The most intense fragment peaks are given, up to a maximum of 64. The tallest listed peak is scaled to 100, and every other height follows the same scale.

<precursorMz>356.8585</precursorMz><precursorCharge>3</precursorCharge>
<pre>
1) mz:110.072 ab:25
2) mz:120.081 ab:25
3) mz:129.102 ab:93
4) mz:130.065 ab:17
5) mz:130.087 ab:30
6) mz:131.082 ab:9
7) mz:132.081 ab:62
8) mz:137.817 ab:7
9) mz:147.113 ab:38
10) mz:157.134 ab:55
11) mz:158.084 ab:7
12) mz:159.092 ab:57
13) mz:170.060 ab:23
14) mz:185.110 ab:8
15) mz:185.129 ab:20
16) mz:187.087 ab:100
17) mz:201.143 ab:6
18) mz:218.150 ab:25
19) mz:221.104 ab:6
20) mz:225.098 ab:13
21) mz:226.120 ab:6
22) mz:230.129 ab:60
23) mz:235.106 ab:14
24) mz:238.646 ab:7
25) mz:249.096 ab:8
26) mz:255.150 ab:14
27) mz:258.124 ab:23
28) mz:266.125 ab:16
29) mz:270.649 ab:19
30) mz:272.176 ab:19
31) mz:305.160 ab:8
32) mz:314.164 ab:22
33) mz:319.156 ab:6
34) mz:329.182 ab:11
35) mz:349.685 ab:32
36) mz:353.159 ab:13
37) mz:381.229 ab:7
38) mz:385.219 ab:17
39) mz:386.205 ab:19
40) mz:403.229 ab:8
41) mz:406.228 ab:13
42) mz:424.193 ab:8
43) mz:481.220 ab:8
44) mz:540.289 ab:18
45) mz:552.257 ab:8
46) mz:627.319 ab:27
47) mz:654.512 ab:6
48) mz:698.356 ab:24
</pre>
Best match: AWLASHQQK 99%
Calculated mass: 1067.5512 Da | Error: +2.3 ppm | Bond coverage: 6 of 8 | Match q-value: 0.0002 | Species: Salmo salar | Observed mass: 1067.554 Da
Peaks accounted for: {"129.102": "y1-H2O+", "230.129": "a2+", "159.092": "imm W", "147.113": "y1+", "349.685": "y6++", "130.087": "y1-NH3+", "627.319": "y5+", "110.072": "imm H", "698.356": "y6+", "258.124": "b2+", "314.164": "y5++", "270.649": "y4++", "386.205": "y3-NH3+", "540.289": "y4+", "385.219": "y3-H2O+", "353.159": "SHQ internal", "406.228": "y7++", "403.229": "y3+", "305.160": "y5-H2O++", "424.193": "ASHQ internal"}

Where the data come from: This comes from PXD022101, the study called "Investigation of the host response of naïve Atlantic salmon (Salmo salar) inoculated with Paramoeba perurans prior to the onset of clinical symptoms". The sample under study is from Salmo salar. Digestion enzyme: trypsin. The peptide ions were fragmented by HCD; the mass spectrometer was Q Exactive.